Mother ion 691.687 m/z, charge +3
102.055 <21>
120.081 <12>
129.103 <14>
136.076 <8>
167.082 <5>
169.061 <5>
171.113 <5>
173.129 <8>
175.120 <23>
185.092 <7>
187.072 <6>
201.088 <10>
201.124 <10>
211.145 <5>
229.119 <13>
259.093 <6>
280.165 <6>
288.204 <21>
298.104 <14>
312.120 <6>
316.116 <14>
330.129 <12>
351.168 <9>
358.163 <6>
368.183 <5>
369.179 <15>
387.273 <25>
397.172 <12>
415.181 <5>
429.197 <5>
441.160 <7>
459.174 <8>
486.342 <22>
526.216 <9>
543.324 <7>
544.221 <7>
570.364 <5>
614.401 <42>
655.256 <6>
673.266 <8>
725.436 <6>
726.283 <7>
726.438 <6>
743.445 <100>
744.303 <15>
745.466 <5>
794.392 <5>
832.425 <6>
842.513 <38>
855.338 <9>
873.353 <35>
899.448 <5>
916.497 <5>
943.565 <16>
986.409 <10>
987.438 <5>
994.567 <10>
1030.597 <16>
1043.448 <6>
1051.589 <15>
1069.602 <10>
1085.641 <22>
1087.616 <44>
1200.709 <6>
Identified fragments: 175.120 -> y1; 288.204 -> y2; 387.273 -> y3; 486.342 -> y4; 614.401 -> y5; 743.445 -> y6; 842.513 -> y7; 943.565 -> y8; 1030.597 -> y9; 1087.616 -> y10; 1200.709 -> y11; 187.072 -> b2; 316.116 -> b3; 415.181 -> b4; 544.221 -> b5; 673.266 -> b6; 744.303 -> b7; 873.353 -> b8; 1043.448 -> b10; 725.436 -> y6-H2O; 1069.602 -> y10-H2O; 169.061 -> b2-H2O; 298.104 -> b3-H2O; 397.172 -> b4-H2O; 526.216 -> b5-H2O; 655.256 -> b6-H2O; 855.338 -> b8-H2O; 102.055 -> a1; 171.113 -> internal IG; 173.129 -> internal TV-CO; 201.088 -> internal EA; 201.124 -> internal TV; 229.119 -> internal EV; 259.093 -> internal EE; 312.120 -> internal EEA-H2O; 330.129 -> internal EEA; 358.163 -> internal EVE; 429.197 -> internal VEEA; 459.174 -> internal EEAE
Sequence: EGEVEEAEIGSTVEQVVLR
How sure: 99%
Other candidates: n/a
Modified residues: none; Theoretical neutral mass: 2072.0273 Da; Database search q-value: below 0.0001; From protein: Universal stress protein family (DVU_0261, Q72FF3); Location: 274-292; Protein's organism: Nitratidesulfovibrio vulgaris; Observed mass: 2072.039 Da

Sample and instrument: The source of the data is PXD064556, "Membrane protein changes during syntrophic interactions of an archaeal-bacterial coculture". Organisms in this study: Nitratidesulfovibrio vulgaris str. Hildenborough and Methanococcus maripaludis S2. Peptides were generated by digestion with trypsin. Setup: Orbitrap Exploris 480, HCD.